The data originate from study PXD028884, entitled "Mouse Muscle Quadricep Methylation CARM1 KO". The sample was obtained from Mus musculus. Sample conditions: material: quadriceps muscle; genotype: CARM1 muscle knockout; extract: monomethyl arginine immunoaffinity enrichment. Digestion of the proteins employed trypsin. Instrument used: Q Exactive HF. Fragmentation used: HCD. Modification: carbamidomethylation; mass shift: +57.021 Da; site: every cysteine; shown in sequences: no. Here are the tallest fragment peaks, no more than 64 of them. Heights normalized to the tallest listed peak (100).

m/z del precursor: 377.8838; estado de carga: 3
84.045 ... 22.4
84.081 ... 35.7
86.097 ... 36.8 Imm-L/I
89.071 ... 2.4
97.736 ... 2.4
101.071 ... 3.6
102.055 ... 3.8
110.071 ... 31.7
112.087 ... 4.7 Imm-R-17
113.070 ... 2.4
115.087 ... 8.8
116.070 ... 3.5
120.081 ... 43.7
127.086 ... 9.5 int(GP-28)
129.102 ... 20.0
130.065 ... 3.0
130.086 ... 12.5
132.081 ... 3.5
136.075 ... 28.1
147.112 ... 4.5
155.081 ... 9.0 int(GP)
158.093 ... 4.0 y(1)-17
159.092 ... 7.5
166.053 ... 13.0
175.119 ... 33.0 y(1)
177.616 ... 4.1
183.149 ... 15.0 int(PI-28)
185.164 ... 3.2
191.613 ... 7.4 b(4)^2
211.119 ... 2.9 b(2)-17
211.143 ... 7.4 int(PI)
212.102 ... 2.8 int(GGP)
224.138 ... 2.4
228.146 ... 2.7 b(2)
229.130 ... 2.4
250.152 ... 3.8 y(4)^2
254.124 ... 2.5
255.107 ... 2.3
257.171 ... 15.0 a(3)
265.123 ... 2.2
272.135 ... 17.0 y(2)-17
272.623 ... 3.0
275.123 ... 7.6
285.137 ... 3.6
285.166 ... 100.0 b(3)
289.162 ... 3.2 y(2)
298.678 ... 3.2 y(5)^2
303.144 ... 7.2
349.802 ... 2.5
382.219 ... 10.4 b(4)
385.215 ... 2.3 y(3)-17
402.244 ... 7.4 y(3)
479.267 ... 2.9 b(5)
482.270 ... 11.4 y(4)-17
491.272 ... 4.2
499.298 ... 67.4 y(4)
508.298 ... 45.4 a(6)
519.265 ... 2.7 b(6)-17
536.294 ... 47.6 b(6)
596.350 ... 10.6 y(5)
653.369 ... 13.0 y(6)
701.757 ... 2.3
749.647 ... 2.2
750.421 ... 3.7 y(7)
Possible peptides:
  R[Methyl]GGPPGPPINR: fairly high
Chemical formula: C49H82N18O13 | Share of listed intensity explained: 62% | Backbone bonds with an ion: 9 of 10 | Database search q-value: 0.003 | Protein match: Eukaryotic translation initiation factor 4 gamma 1 (Eif4g1, Q6NZJ6) | Organism: Mus musculus | Residues the ladder does not order: R1-G2